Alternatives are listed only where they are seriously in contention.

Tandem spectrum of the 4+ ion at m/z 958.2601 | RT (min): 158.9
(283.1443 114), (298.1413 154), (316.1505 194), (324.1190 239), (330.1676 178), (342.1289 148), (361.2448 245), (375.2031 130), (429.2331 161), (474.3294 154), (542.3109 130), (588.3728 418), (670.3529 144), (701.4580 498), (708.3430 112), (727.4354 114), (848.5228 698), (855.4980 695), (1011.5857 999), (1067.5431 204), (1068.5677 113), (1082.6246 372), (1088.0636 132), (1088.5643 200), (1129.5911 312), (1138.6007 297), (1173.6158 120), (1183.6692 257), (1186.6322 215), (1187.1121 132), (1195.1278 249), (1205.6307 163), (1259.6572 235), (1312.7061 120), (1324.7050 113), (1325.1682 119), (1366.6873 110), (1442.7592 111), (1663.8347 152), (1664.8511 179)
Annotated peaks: y8 at 1011.5857; y7 at 848.5228; b7 at 855.4980; y6 at 701.4580; y5 at 588.3728; y9 at 1082.6246; b21-18^2 at 1129.5911; b21^2 at 1138.6007; y10 at 1183.6692; b22^2 at 1195.1278; y3 at 361.2448; b23^2 at 1259.6572; b22-17^2 at 1186.6322; b20^2+i at 1088.5643; b3 at 316.1505; int SEL at 330.1676; b4 at 429.2331; y4 at 474.3294; b3-18 at 298.1413; b20^2 at 1088.0636; int FLN at 375.2031; b5 at 542.3109; y11 at 1312.7061; b6 at 727.4354
Candidate: VSELLK[Carbamidomethyl]QPDVDGIVITHGTDTIEETAYFLNLTLK
P(correct): 0.90
Formula: C172H277N41O57; Source protein: Periplasmic L-asparaginase II (ansB, Q1LN10); Organism: Cupriavidus metallidurans; Neutral mass: 3829.011 Da; Stretches of unproven order: V1-E3, P8-D20, T32-K34

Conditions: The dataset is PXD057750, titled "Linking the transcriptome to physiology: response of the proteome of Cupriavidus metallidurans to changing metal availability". Organism of origin: Cupriavidus metallidurans CH34. Protein digestion was performed with trypsin. Data were collected with HCD fragmentation on Orbitrap Exploris 480.